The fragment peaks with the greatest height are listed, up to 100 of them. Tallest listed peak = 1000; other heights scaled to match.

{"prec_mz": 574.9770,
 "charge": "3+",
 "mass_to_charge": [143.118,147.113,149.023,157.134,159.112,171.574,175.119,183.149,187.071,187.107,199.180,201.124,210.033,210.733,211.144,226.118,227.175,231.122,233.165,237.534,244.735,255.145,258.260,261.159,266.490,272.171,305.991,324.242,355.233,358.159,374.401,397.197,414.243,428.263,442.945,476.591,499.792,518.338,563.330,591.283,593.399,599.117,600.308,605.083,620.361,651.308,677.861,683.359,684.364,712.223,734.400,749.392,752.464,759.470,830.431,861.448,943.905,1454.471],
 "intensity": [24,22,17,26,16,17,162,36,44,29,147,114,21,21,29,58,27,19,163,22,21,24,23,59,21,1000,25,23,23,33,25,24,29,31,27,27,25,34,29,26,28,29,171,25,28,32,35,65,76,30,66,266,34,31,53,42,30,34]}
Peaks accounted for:
- 175.119: y1+
- 272.171: y2+
- 651.308: y5+
- 861.448: y7+
- 563.330: b6+
- 749.392: b8+
- 255.145: y2-NH3+
- 183.149: int. LP-CO
- 187.071: int. AD
- 211.144: int. LP
Possible identities:
#1 HGIAALADLPLTYDPR (90%)
Formula: C78H123N21O23
Monoisotopic mass: 1721.9101 Da
Mass error: -0.5 ppm
Share of listed intensity explained: 46%
Cleavages seen: 6 of 15
Taxon: Mus musculus
Residues whose order the peaks leave open: H1-L6, A7-D8, P10-L11, T12-D14

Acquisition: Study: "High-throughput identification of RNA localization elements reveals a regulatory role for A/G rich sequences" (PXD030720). Sample source (organism): Mus musculus. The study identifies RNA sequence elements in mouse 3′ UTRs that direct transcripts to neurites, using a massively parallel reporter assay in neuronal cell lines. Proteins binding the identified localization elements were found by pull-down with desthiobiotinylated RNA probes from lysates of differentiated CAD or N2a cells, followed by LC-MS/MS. Conditions of this sample: material: RNA pull-down eluate from differentiated neuronal cell lysate; extract: desthiobiotinylated RNA affinity purification. Digestion: trypsin. These spectra were measured on Q Exactive HF. Note that fragments of known charge are reported as if singly charged.